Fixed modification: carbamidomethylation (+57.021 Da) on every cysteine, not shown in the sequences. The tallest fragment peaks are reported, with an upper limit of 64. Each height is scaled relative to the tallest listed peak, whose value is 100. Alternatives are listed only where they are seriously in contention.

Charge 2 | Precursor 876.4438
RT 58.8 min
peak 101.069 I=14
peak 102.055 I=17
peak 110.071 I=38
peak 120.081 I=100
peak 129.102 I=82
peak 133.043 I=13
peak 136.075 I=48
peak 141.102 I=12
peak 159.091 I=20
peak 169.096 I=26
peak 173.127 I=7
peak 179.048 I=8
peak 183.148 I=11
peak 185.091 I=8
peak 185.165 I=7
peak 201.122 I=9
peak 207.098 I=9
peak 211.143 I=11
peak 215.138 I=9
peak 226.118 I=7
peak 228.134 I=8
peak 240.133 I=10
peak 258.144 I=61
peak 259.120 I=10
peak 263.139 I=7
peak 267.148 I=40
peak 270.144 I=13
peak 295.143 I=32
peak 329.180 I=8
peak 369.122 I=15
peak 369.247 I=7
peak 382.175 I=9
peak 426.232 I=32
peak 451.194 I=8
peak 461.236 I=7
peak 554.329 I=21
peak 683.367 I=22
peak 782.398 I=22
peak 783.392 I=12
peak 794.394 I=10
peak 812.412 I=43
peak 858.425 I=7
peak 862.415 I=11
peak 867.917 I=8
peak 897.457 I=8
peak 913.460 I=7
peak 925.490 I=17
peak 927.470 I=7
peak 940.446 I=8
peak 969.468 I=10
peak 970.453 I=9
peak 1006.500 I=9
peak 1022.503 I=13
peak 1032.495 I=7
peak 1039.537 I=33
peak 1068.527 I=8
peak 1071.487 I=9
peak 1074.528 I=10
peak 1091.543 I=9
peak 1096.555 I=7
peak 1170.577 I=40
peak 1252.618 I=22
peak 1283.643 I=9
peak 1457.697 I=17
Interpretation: FFSSLMNLEEKPAPAA
How sure: 0.90
Theoretical neutral mass: 1750.8600 Da
Precursor error: +7.4 ppm
Cleavages seen: 11 of 15
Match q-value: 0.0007
Taxon: Mus musculus
Observed mass: 1750.873 Da
Order not shown by the fragments: S4-L5, P14-A16
Explained peaks: 120.081 -> imm. F, 258.144 -> y3, 812.412 -> y8, 267.148 -> a2, 1170.577 -> y11, 1039.537 -> y10, 295.143 -> b2, 426.232 -> y5, 169.096 -> int PA, 683.367 -> y7, 554.329 -> y6, 102.055 -> imm. E, 925.490 -> y9, 1022.503 -> y10-NH3, 141.102 -> int PA-CO, 794.394 -> y8-H2O, 240.133 -> y3-H2O, 382.175 -> b3, 201.122 -> int SL, 940.446 -> b8, 329.180 -> y4, 451.194 -> b4-H2O, 867.917 -> precursor-NH3++, 228.134 -> int NL, 173.127 -> int SL-CO

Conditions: The specimen is from Mus musculus. The study asks whether raised plasma GLP-1 and PYY after bariatric surgery come from changes in gut hormone production. Peptides were profiled in stomach, intestinal regions and pancreas of mice after vertical sleeve gastrectomy or sham surgery. Sample conditions: extract: 80% acetonitrile supernatant, HLB solid phase extraction, reduced and alkylated peptides. The analysis was done without digesting the sample with a protease. Acquisition was done on Q Exactive.